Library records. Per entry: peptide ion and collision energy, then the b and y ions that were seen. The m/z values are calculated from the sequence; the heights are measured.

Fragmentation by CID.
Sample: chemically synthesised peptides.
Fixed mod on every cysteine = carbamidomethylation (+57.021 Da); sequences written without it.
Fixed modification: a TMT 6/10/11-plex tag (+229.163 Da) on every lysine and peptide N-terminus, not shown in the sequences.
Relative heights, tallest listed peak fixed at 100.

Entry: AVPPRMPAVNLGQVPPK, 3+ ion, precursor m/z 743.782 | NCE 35
1659.957 4 b14
1560.888 1 b13
1432.830 2 b12
1348.815 1 y11
1262.724 2 b10
1148.681 2 b9
1049.613 1 b8
967.614 3 y7
965.069 11 y16++
927.535 6 b16++
915.535 30 y15++
881.523 2 b6
879.008 2 b15++
867.008 1 y14++
854.530 6 y6
830.482 88 b14++
818.482 3 y13++
797.508 2 y5
780.948 100 b13++
750.482 1 b5
716.918 14 b12++
688.408 12 b11++
674.911 8 y11++
669.450 9 y4
631.866 7 b10++
626.385 1 y10++
574.844 1 b9++
570.381 56 y3
541.332 2 y8++
525.310 2 b8++
489.791 2 b7++
473.328 15 y2
400.276 11 b2
376.276 36 y1
375.745 3 b5++
301.207 11 b1
285.694 7 y3++

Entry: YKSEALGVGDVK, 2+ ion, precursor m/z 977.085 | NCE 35
1577.894 13 b11
1560.936 1 y11
1478.826 96 b10
1363.799 7 b9
1306.777 24 b8
1207.709 20 b7
1203.678 12 y10
1150.687 29 b6
1116.646 4 y9
1037.603 23 b5
987.604 18 y8
966.566 16 b4
916.567 19 y7
837.523 8 b3
803.482 36 y6
789.451 10 b11++
750.491 13 b2
746.461 8 y5
739.916 38 b10++
682.403 3 b9++
653.892 3 b8++
647.393 23 y4
604.358 9 b7++
590.371 7 y3
575.847 3 b6++
475.344 100 y2
458.787 1 y7++
376.276 32 y1

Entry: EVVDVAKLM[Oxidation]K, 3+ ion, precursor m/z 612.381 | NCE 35
771.445 20 b5
738.965 20 y9++
672.377 60 b4
656.916 40 b8++
600.374 40 b7++
582.383 100 y6++
557.350 20 b3